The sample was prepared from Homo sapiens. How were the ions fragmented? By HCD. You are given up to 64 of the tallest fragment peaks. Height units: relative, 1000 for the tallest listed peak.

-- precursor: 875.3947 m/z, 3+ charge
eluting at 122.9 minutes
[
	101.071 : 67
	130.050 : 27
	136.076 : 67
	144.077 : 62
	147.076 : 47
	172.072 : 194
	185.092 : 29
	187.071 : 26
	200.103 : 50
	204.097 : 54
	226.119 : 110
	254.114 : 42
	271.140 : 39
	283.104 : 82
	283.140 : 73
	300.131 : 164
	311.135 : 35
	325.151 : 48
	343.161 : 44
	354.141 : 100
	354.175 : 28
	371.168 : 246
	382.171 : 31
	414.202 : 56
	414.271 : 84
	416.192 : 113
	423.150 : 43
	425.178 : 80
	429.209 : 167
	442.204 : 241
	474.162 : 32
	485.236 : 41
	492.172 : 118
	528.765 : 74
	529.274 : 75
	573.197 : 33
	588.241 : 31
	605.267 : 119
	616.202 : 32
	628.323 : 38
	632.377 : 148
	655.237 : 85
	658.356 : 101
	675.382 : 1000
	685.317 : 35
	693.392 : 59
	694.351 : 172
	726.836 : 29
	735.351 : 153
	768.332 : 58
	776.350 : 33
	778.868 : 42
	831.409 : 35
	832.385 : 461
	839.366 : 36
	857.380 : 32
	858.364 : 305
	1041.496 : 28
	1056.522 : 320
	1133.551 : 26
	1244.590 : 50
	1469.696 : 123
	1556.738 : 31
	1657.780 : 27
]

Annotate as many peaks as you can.
101.071: imm. Q | 130.050: y1-NH3+ | 136.076: imm. Y | 144.077: a1+ | 147.076: y1+ | 172.072: b1+ | 185.092: internal SP | 187.071: y2-NH3+ | 200.103: internal QA | 204.097: y2+ | 226.119: internal PQ | 271.140: internal QAA | 283.104: b2-NH3+ | 283.140: internal PQG | 300.131: b2+ | 354.141: b3-NH3+ | 354.175: internal APQG | 371.168: b3+ | 414.202: internal QTSP | 425.178: b4-NH3+ | 429.209: y4+ | 442.204: b4+ | 528.765: y10++ | 588.241: b5-NH3+ | 605.267: b5+ | 628.323: internal PQHPPA | 694.351: y7+ | 726.836: y14-NH3++ | 735.351: y14++ | 768.332: b6+ | 778.868: y15++ | 831.409: y8+ | 839.366: b7+ | 1056.522: y10+ | 1244.590: y12+ | 1469.696: y14+ | 1556.738: y15+ | 1657.780: y16+

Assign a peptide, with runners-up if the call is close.
(carb)-QQAAYYAQTSPQGMPQHPPAPQGQ
Probability correct: 0.90

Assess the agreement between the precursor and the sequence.
m/z calculated: 875.4031. Resulting error: -9.6 ppm.

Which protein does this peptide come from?
Far upstream element-binding protein 1 (FUBP1, Q96AE4), residues 621 to 644.

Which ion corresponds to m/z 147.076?
Identity of m/z 147.076: y1+ - the last residue (Q), charge 1+.